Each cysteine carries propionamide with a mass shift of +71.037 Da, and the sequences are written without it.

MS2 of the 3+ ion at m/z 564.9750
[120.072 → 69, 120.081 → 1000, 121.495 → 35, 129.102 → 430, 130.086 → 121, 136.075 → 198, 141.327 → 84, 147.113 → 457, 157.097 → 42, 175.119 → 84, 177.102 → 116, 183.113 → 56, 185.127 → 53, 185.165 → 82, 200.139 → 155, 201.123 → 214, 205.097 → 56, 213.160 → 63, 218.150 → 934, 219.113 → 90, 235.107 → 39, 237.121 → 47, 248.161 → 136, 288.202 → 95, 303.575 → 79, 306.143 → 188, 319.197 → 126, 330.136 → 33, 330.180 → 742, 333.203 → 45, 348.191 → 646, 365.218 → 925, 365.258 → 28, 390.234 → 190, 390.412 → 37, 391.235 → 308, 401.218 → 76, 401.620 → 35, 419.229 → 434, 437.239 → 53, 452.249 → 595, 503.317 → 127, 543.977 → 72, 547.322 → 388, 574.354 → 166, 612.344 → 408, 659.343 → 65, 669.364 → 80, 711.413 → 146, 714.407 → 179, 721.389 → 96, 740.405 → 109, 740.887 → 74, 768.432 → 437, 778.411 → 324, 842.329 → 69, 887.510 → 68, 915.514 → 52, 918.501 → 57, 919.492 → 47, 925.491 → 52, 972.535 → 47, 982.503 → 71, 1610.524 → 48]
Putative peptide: GGRVLEVGFGM[+15.9949]AIAATK 98%
Formula: C74H125N21O22S | Backbone bonds with an ion: 11 of 16 | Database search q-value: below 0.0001 | Protein: Guanidinoacetate N-methyltransferase (GAMT, Q2TBQ3) | Location: 61-77 | Precursor neutral mass: 1691.903 Da
What each peak is: 147.11 -> y1, 248.16 -> y2, 319.20 -> y3, 390.23 -> y4, 503.32 -> y5, 574.35 -> y6, 721.39 -> y7, 778.41 -> y8, 982.50 -> y10, 612.34 -> b6, 711.41 -> b7, 768.43 -> b8, 129.10 -> y1-H2O, 130.09 -> y1-NH3, 918.50 -> y10-CH4SO, 177.10 -> b4-NH3++, 120.08 -> immonium F

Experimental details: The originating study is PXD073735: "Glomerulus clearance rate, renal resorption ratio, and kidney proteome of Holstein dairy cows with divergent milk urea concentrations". The biological source of the sample is Bos taurus. Protease: trypsin. Mass spectrometer used: Q Exactive HF.